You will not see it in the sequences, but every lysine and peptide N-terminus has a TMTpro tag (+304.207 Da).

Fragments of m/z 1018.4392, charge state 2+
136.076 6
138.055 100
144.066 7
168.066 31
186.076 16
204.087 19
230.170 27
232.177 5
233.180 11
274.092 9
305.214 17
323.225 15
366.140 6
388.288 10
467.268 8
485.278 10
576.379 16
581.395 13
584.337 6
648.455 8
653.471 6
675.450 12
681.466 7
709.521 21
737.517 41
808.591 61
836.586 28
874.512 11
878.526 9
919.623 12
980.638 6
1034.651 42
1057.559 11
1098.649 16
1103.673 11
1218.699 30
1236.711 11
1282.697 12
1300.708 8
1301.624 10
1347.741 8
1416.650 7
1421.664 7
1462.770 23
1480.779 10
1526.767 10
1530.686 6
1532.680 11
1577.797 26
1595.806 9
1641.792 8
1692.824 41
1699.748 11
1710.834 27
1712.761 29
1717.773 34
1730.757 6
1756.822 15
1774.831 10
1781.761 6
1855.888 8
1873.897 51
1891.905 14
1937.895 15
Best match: KVM[Oxidation]DS[Phospho]DEDDDY
Match probability: 0.90
Runners-up: KVM[Oxidation]DSDEDDDY[Phospho], 0.05
The doubt is over which residue is modified.
Mass error: +0.6 ppm | Matched intensity: 27% | Backbone bonds with an ion: 3 of 10 | Observed mass: 2034.864 Da | Residues the ladder does not order: M3-D4, S5-Y11
Fragment assignments, taking the likeliest candidate: 737.517 (b1), 836.586 (b2), 1098.649 (b4), 919.623 (b3-64), 1034.651 (b4-64), 584.337 (b5-98^2), 1282.697 (b6-98), 1526.767 (b8-98), 1641.792 (b9-98), 1756.822 (b10-98), 709.521 (a1), 808.591 (a2), 136.076 (imm Y), 305.214 (intact tag)

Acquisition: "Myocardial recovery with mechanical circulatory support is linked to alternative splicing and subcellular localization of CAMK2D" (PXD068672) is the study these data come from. Material from Homo sapiens was analysed. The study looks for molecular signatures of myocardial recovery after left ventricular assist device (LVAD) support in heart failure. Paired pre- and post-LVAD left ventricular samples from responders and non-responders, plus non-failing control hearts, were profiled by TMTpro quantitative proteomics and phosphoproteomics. Sample details: material: left ventricular myocardium. The protease here was trypsin. What were the spectra measured on? Q Exactive HF-X. Multiply charged fragments may be listed at their singly charged m/z, since the data were charge-deconvoluted.